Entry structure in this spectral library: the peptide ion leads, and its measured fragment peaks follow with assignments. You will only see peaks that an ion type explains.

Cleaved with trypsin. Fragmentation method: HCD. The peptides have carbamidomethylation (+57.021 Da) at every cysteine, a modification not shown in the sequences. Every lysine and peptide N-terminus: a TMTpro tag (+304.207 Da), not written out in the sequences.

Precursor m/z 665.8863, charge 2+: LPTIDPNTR
175.119 6 y1
212.103 3 internal-PN
259.140 1 y2-NH3
276.167 2 y2
305.215 9 intact tag
313.151 2 internal-PNT
373.183 2 y3-NH3
390.304 13 a1
418.299 28 b1
427.218 4 internal-PTID
469.252 2 y4-H2O
470.236 8 y4-NH3
487.263 100 y4
585.263 1 y5-NH3
616.401 3 b3
729.483 1 b4
844.510 11 b5
896.449 1 y8-NH3
913.474 11 y8
Posterior probability: 99%

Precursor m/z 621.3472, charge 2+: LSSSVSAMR
104.053 17 M immonium
112.087 12 R-NH3 immonium
158.093 21 y1-NH3
175.119 100 y1
289.133 29 y2-NH3
305.215 29 intact tag
306.160 9 y2
360.170 12 y3-NH3
377.197 9 y3
390.304 18 a1
418.299 32 b1
447.202 10 y4-NH3
464.229 11 y4
505.331 10 b2
563.297 9 y5
592.363 13 b3
612.342 13 parent-H2O^2
650.329 11 y6
661.385 16 b4-H2O
679.395 38 b4
737.362 13 y7
750.468 7 a5
760.453 6 b5-H2O
778.464 16 b5
824.394 39 y8
847.485 15 b6-H2O
865.496 22 b6
918.523 12 b7-H2O
936.533 16 b7
Posterior probability: 99%